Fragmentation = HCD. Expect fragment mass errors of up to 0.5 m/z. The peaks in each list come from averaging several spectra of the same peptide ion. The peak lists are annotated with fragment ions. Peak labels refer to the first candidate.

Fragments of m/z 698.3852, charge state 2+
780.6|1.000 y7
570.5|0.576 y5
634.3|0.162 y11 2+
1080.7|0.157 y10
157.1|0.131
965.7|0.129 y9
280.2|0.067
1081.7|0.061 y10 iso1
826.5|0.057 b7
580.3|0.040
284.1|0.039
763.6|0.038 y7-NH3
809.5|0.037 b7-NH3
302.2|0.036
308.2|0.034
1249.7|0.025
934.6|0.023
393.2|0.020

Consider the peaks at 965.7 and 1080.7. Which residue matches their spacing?
Measured gap 115.0 versus residue mass 115.0: a match to aspartate (D).

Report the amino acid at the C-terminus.
Lysine, K.

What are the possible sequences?
EWDGKPLPINVK
Match confidence: confident

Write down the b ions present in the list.
b7.

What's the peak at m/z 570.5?
At m/z 570.5: y5, corresponding to the last 5 residues (PINVK), charge 1+.

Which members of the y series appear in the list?
y5, y7, y9, y10 and y11.